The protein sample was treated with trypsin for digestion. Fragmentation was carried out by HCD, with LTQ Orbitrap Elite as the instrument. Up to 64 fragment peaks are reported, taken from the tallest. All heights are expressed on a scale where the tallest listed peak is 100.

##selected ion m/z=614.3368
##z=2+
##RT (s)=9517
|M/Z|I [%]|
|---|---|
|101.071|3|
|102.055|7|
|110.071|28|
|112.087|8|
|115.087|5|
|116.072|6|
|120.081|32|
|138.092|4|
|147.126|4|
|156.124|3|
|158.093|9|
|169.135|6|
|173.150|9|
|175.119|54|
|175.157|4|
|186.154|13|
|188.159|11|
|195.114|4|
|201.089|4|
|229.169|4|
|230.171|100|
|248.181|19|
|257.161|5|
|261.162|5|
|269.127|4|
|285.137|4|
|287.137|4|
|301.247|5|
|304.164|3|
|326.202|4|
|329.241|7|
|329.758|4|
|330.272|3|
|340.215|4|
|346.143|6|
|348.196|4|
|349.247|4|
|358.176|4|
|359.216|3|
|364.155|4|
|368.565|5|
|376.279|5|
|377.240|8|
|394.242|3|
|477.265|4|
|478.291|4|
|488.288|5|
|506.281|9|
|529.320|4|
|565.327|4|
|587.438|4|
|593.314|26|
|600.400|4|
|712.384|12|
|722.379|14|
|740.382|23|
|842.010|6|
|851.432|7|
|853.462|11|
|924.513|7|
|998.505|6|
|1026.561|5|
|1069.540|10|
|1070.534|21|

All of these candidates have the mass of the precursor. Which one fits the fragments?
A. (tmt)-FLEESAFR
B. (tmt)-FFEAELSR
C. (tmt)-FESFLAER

Option: C; peptide: (tmt)-FESFLAER. Matches (b and y ions) = 3 for A, 3 for B and 11 for C.

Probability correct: 0.90
Annotated peaks: {"102.055": "imm. E", "112.087": "imm. R-NH3", "120.081": "imm. F", "158.093": "y1-NH3", "175.119": "y1", "230.171": "intact tag", "287.137": "y2-NH3", "304.164": "y2", "349.247": "a1", "358.176": "y3-NH3", "377.240": "b1", "478.291": "a2", "488.288": "y4", "506.281": "b2", "565.327": "a3", "593.314": "b3", "712.384": "a4", "722.379": "y6", "740.382": "b4", "851.432": "y7", "853.462": "b5", "924.513": "b6"}